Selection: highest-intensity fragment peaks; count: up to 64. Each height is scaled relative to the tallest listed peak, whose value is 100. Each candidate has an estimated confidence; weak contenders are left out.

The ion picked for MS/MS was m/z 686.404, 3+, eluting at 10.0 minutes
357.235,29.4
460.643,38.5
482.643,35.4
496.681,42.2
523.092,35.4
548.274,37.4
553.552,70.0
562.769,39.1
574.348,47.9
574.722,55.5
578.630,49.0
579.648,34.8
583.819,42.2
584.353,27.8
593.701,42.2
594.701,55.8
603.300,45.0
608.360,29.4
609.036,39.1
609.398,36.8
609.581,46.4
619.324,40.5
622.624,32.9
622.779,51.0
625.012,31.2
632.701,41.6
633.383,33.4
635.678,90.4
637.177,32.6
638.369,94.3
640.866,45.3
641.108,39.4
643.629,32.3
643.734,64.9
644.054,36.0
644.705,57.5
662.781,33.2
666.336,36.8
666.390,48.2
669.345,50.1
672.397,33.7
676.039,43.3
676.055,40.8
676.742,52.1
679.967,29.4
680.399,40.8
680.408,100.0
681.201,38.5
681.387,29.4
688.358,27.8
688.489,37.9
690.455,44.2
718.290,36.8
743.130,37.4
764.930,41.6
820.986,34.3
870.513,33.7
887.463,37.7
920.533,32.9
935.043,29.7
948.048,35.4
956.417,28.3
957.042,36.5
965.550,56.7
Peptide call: SLRLKEYHRLQSKVTAK
Estimated probability: 0.60
Annotated peaks: b9-NH3++ 583.819; y10++ 584.353; y6+ 633.383; prec-H2O+++ 680.399; b15++ 920.533

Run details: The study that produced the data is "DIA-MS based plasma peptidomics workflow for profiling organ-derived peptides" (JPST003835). The sample is from Mus musculus. Experimental condition: material: liver; extract: endogenous peptide extract. No protease was added before measurement. MS instrument: timsTOF HT.